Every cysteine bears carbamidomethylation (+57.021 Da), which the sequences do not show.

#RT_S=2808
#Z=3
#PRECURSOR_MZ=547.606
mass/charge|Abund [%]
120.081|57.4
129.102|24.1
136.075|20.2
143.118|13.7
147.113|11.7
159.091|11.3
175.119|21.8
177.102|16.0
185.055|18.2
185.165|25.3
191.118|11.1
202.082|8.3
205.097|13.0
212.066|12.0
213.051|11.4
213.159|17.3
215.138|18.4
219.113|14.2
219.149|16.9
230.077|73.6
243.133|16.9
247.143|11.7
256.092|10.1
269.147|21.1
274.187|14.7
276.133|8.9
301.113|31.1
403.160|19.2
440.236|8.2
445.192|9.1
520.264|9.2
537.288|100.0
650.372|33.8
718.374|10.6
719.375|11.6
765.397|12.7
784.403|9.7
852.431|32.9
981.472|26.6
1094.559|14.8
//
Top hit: DNAFVLESDIPGHAR [confident, 99%]
Modified residues: none; Chemical formula: C71H109N21O24; Explained intensity: 74%; Bonds covered: 10 of 14; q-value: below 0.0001; Taxon: Phaeodactylum tricornutum; Observed mass: 1639.796 Da
Peaks accounted for: y1 175.119 | y4 440.236 | y5 537.288 | y5++ 269.147 | y6 650.372 | y7 765.397 | y8 852.431 | y9 981.472 | y10 1094.559 | b2 230.077 | b3 301.113 | y5-NH3 520.264 | b2-H2O 212.066 | b2-NH3 213.051 | a2 202.082 | internal VL-CO 185.165 | internal AF-CO 191.118 | internal VL 213.159 | internal LE-CO 215.138 | internal AF 219.113 | internal FV-CO 219.149 | internal LE 243.133 | internal FV 247.143 | internal LESD 445.192 | imm. F 120.081

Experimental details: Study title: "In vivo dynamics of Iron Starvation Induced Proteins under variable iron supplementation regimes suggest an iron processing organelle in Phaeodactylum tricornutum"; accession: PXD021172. Biological source: Phaeodactylum tricornutum. Conditions of this sample: material: cells. Digestion was done with trypsin. Run on Q Exactive Plus.